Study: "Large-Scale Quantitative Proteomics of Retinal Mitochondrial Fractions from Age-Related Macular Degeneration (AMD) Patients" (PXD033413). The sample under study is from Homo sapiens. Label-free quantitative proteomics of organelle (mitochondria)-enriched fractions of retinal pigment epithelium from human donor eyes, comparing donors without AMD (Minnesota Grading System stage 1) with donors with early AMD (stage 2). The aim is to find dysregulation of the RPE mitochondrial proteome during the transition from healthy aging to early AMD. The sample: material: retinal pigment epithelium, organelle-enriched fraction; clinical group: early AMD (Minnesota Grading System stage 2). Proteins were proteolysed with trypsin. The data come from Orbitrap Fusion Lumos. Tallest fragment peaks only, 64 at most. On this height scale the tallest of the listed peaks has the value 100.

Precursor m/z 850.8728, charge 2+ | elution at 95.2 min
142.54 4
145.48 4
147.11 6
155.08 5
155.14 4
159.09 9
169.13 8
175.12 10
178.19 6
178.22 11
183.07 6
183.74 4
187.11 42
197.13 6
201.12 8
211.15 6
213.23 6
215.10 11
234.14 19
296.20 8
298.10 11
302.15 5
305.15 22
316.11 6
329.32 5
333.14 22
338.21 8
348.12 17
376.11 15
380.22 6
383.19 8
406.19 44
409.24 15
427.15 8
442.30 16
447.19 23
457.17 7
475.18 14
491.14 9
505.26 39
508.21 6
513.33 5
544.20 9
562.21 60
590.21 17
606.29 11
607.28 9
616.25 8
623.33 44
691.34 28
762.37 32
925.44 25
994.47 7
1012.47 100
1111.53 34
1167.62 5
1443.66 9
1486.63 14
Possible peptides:
#1 DVN[Ammonia-loss]DYVSYAWVGDSK [70%]
Observed mass: 1699.731 Da
Peak annotations: y1 at 147.11; Imm-W at 159.09; a2 at 187.11; b2 at 215.10; y2 at 234.14; internal-N[Ammonia-loss]DY at 376.11; y4 at 406.19; b4 at 427.15; internal-VN[Ammonia-loss]DY at 475.18; y5 at 505.26; a5 at 562.21; b5 at 590.21; y6 at 691.34; y7 at 762.37; y8 at 925.44; y9-H2O at 994.47; y9 at 1012.47; y10 at 1111.53; y13 at 1486.63